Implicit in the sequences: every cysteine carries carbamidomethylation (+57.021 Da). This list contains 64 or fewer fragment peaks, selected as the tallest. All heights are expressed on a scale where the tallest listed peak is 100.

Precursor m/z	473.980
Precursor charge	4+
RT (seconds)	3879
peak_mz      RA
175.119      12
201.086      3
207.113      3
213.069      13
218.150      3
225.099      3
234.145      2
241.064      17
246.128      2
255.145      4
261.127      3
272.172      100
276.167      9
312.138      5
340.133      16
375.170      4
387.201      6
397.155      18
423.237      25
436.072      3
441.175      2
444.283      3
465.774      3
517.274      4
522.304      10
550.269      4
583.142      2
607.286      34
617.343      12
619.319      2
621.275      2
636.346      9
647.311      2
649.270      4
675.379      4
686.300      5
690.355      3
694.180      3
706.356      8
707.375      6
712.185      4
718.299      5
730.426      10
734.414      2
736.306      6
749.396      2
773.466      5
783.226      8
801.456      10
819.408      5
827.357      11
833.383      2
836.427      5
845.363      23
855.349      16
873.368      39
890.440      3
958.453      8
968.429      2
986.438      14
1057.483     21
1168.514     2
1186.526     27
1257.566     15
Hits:
#1 HSSEHASHLAEANVFTR (prob. 0.99)
Formula: C80H121N27O27
Calculated mass: 1891.8925 Da
Intensity explained: 46%
Bond coverage: 13 of 16
Protein: Sperm-associated antigen 6 (g.19714, A0A1B6F7E2)
Location: 366-382
Neutral mass: 1891.891 Da
Peak assignments: y1 175.119 | y2 276.167 | y3 423.237 | y4 522.304 | y5 636.346 | y6 707.375 | y7 836.427 | b2 225.099 | b4 441.175 | b6 649.270 | b7 736.306 | b8 873.368 | b9 986.438 | b10 1057.483 | b11 1186.526 | b12 1257.566 | b13++ 686.300 | y5-NH3 619.319 | y6-NH3 690.355 | y7-NH3 819.408 | y8-NH3 890.440 | b7-H2O 718.299 | b8-H2O 855.349 | b9-H2O 968.429 | b11-H2O 1168.514 | a6 621.275 | a8 845.363 | a9 958.453 | int AE 201.086

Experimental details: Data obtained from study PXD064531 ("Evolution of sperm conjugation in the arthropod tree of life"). Conditions of this sample: organism: Cuerna striata; material: spermatostyles (pooled from several males); extract: SDS-PAGE gel slice, in-gel tryptic digest; fraction: gel slice 3. enzyme=trypsin. Run on Orbitrap Fusion Lumos.